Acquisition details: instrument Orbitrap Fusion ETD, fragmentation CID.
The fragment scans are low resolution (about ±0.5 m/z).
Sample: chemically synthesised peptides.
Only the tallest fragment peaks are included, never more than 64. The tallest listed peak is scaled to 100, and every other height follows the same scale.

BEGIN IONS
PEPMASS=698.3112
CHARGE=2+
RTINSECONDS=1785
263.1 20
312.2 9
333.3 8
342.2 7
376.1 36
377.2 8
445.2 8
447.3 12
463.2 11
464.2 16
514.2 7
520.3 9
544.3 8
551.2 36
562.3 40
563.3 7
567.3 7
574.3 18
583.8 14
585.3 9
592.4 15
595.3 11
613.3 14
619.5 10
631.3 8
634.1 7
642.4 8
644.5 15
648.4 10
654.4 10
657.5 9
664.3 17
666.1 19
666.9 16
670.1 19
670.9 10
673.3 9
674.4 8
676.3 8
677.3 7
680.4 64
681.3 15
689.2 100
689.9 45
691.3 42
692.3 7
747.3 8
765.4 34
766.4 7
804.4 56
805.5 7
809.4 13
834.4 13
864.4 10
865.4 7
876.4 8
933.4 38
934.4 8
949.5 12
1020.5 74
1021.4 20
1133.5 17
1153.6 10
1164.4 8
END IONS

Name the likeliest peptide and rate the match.
1. M(+15.99)DLSELERDNTG, probability 95%

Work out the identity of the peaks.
{"precursor-H2O++": 689.2, "y9": 1020.5, "y7": 804.4, "y6": 691.3, "y5": 562.3, "y8": 933.4, "b3": 376.1, "b2": 263.1, "y9 13C": 1021.4, "b5-H2O": 574.3, "y10": 1133.5, "b7": 834.4, "b4": 463.2, "y6-H2O": 673.3, "b4-H2O": 445.2, "y5-H2O": 544.3, "b3 13C": 377.2, "y8 13C": 934.4, "y5 13C": 563.3, "y6 13C": 692.3, "y7 13C": 805.5, "y10++": 567.3}

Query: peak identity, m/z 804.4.
The peak at m/z 804.4 is assigned to y7, which represents the last 7 residues (LERDNTG), charge 1+.

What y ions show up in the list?
y5, y6, y7, y8, y9 and y10.

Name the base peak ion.
The peak at m/z 689.2 belongs to precursor-H2O++, i.e. the whole peptide after loss of water.